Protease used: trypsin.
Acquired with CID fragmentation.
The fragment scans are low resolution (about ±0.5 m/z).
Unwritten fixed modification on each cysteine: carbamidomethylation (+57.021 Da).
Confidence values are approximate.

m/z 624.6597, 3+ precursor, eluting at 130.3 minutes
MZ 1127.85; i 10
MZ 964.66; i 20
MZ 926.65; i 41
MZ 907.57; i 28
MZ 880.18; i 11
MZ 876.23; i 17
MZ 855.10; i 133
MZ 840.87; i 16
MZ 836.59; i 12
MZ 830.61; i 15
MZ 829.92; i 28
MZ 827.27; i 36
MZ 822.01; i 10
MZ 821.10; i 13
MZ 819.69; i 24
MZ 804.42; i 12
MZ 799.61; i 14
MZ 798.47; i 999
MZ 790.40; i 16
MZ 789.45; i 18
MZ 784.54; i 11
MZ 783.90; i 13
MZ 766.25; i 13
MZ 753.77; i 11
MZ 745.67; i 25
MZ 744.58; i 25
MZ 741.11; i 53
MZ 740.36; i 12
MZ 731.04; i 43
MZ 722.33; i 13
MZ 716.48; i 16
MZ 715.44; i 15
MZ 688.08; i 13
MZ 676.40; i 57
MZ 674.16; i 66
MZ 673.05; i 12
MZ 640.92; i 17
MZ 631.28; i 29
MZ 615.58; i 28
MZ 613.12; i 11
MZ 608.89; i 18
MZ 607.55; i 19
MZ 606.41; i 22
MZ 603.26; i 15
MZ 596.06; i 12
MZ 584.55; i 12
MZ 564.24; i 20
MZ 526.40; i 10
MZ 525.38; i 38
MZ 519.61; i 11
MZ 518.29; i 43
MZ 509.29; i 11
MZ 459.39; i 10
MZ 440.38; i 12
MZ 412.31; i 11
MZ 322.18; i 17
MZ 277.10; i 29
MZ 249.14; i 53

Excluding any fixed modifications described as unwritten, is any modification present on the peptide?
Reportable modification: yes; a heavy SILAC label on K14 and a heavy SILAC label on K15.

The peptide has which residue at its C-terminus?
Lysine, symbol K.

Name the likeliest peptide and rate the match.
YLDEALEEYINDLK(+8.01)K(+8.01), probability 99%

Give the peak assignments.
a2 = 249.14, b2 = 277.10, y11^2+ = 676.40, y12^2+ = 741.11, y13^2+ = 798.47, y14^2+ = 855.10

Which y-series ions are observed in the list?
y11, y12, y13 and y14.